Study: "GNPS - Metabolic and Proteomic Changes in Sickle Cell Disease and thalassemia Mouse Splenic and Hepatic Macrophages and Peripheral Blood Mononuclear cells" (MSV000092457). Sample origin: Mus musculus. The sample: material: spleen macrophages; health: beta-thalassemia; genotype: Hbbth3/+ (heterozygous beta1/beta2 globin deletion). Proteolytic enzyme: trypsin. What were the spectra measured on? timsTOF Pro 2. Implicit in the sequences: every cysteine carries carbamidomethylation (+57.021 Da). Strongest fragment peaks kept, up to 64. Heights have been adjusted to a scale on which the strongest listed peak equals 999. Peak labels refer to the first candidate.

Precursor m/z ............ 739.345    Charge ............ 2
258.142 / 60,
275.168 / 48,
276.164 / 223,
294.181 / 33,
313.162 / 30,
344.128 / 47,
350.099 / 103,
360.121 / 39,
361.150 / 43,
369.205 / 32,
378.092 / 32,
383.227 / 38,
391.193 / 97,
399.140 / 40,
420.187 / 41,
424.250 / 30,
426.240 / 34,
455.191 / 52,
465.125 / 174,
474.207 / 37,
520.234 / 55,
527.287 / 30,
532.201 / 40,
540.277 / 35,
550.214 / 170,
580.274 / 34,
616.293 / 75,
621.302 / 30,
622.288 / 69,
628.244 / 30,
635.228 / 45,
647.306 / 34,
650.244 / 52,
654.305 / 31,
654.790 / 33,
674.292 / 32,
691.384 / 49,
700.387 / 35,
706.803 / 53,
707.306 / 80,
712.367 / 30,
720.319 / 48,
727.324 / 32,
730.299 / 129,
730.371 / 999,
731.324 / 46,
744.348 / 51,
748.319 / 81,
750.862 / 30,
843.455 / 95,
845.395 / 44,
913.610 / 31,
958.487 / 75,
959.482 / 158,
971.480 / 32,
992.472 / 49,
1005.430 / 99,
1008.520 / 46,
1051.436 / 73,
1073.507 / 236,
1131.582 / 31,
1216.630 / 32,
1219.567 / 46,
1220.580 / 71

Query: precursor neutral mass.
First m/z − 1.00728, then × 2: 1476.675 Da.

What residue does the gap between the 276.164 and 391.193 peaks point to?
A difference of 115.029 is observed; it matches aspartate (D), residue mass 115.027.

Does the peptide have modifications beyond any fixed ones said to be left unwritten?
Yep: oxidation on M4.

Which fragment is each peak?
276.16: y2 +TR
391.19: y3 +D
520.23: y4 +E
730.37: y6 +PI
843.46: y7 +I
958.49: y8 +D
1073.51: y9 +D
654.31: y11++ +SM(ox)
258.14: b3 +AVS
635.23: b6 +M(ox)DD
748.32: b7 +I
616.29: y5-NH3
712.37: y6-H2O
622.29: y11-CH4SO++
730.30: b7-H2O
720.32: a7
350.10: internal SM(ox)D
465.13: internal SM(ox)DD

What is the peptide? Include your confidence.
- AVSM(ox)DDIPIEDTR, 99%